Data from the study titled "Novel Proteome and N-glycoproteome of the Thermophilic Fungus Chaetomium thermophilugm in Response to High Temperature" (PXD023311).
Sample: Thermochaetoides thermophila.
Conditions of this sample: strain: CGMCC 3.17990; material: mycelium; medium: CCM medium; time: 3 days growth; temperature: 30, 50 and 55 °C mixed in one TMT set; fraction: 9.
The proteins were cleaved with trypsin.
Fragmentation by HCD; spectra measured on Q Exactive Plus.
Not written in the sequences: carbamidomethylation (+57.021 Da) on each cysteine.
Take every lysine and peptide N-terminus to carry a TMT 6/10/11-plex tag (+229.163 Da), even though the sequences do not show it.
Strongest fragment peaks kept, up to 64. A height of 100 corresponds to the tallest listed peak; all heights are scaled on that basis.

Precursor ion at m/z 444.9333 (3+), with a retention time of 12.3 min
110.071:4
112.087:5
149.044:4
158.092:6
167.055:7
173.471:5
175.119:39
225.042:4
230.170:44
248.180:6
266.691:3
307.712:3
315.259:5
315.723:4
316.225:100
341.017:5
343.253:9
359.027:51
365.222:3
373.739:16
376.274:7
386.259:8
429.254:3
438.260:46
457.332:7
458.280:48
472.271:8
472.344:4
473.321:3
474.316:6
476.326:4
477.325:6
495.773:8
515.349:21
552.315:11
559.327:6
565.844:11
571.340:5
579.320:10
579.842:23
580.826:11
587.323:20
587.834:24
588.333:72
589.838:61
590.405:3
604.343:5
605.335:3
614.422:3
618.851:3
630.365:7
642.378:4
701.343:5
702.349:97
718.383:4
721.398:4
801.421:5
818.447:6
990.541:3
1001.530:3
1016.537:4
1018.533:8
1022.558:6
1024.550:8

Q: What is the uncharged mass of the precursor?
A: The value is 1331.778 Da, the product of (m/z − 1.00728) and 3.

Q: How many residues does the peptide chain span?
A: The peptide is 7 residues long.

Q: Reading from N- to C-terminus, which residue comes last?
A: R, arginine.

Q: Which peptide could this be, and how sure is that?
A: LDEDVKR (prob. 99%)

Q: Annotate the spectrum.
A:
m/z 112.087: R-NH3 immonium
m/z 158.092: y1-NH3
m/z 175.119: y1
m/z 230.170: whole tag
m/z 266.691: y2(2+)
m/z 307.712: y3-NH3(2+)
m/z 315.259: a1
m/z 316.225: y3(2+)
m/z 343.253: b1
m/z 365.222: y4-NH3(2+)
m/z 373.739: y4(2+)
m/z 429.254: y5-H2O(2+)
m/z 438.260: y5(2+)
m/z 457.332: int VK
m/z 458.280: b2
m/z 495.773: y6(2+)
m/z 515.349: y2-NH3
m/z 559.327: a3
m/z 579.842: b6(2+)
m/z 587.323: b3
m/z 614.422: y3-NH3
m/z 702.349: b4
m/z 801.421: b5
m/z 990.541: y6

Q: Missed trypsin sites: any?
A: Uncut after K6; total 1.

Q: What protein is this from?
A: histidinol-phosphate transaminase (CTHT_0038560, G0S8M0, Chaetomium thermophilum), residues 172 to 178.

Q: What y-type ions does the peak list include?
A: y1, y2, y3, y4, y5 and y6.